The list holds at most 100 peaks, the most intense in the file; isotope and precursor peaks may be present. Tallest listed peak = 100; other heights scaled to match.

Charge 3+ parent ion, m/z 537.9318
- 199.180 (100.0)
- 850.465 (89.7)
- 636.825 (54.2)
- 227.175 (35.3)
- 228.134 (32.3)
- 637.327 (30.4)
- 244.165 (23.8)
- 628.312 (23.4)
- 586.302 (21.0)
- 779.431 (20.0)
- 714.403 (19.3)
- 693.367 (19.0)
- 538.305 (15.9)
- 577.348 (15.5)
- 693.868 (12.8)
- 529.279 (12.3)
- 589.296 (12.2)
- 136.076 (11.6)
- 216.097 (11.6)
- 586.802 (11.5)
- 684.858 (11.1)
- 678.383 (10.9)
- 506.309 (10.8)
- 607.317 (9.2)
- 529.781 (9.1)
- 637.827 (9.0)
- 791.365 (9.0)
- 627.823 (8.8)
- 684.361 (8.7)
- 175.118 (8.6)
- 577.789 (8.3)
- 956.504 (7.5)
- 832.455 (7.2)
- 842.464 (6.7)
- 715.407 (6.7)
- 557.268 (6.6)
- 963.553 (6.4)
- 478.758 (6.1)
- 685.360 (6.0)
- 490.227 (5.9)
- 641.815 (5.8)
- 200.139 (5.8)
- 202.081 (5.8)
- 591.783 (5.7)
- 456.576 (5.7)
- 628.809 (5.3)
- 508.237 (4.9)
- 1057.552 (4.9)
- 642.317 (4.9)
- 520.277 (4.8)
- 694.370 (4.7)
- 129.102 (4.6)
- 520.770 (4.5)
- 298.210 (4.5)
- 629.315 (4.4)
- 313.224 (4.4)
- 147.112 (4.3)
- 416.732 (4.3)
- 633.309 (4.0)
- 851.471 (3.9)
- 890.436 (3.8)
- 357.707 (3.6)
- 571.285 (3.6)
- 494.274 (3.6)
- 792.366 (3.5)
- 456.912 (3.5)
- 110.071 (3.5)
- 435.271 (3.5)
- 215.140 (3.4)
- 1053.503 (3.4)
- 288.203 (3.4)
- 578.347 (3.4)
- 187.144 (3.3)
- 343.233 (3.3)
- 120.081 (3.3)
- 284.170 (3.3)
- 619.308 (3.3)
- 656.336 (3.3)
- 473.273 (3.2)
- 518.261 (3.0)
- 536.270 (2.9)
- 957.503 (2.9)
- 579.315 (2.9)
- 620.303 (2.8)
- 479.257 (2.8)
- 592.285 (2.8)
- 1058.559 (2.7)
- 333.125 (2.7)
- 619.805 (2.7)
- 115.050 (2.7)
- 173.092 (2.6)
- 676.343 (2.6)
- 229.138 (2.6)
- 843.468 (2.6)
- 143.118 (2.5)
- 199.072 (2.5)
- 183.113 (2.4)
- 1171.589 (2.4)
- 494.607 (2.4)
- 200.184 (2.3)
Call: LLSNMYVYAGSEHK (99%)
Modifications: none; Formula: C72H110N18O22S; Theoretical neutral mass: 1610.7763 Da; Intensity explained: 25%; Cleavages seen: 8 of 13; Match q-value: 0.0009; Protein's organism: Bacteroides intestinalis; Measured neutral mass: 1610.774 Da; Order not shown by the fragments: S3-M5, G10-E12
Identified fragments:
199.180	a2
227.175	b2
628.312	y6
136.076	imm. Y
216.097	int. AGS
791.365	y7
557.268	y5
129.102	y1-H2O
629.315	y6 M+1
147.112	y1
890.436	y8
792.366	y7 M+1
110.071	imm. H
1053.503	y9
284.170	y2
333.125	int. SNM
200.184	a2 M+1
Likely co-fragmented peptide: LIATATYVPK (2+, m/z 538.82): y2 244.165, b3 298.210, y3 343.233, y6 678.383, y7 779.431, y8 850.465, y9 963.553

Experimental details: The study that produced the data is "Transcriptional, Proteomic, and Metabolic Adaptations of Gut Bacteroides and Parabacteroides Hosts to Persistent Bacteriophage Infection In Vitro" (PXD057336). The sample was digested using trypsin. Instrument: Orbitrap Exploris 480; fragmentation: HCD.